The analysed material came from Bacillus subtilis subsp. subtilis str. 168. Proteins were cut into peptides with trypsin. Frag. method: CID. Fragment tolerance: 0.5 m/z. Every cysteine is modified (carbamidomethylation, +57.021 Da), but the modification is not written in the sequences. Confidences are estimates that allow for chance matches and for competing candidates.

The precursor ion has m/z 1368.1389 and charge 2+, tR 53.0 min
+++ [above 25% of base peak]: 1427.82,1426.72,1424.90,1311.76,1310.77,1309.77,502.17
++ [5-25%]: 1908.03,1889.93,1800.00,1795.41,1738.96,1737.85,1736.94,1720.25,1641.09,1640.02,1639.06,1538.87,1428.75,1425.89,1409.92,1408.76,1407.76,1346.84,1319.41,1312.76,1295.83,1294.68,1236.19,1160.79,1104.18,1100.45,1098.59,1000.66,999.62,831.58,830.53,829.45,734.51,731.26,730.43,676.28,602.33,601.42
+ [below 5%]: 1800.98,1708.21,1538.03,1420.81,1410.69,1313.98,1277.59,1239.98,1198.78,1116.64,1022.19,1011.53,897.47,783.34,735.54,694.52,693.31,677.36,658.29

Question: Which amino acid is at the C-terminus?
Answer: R, that is, arginine.

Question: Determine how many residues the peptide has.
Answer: Number of residues: 25.

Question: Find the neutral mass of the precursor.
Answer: 2734.263 Da, i.e. (m/z − 1.00728) × 2.

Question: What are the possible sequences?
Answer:
1. GAESANYPFCTIDPNVGIVEVPDDR - 99%

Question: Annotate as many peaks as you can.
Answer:
- y12, 1309.77
- b13, 1426.72
- y13, 1424.90
- b13 13C, 1427.82
- y4, 502.17
- y7, 829.45
- y9, 999.62
- y13 13C, 1425.89
- y5, 601.42
- b12-NH3, 1294.68
- y7 13C, 830.53
- b12-NH3 13C, 1295.83
- b16, 1736.94
- y15, 1639.06
- b16 13C, 1737.85
- b7-NH3, 676.28
- y20^2+, 1160.79
- b13-H2O, 1408.76
- y13-NH3, 1407.76
- y10, 1098.59
- b13-H2O 13C, 1409.92
- y6, 730.43
- b18-NH3, 1889.93
- y22^2+, 1239.98
- y18^2+, 1022.19
- b7, 693.31
- b11, 1198.78
- b7-NH3 13C, 677.36
- y14, 1538.03

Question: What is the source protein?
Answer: Ribosome-binding ATPase YchF (ychF, P37518), residues 26 to 50.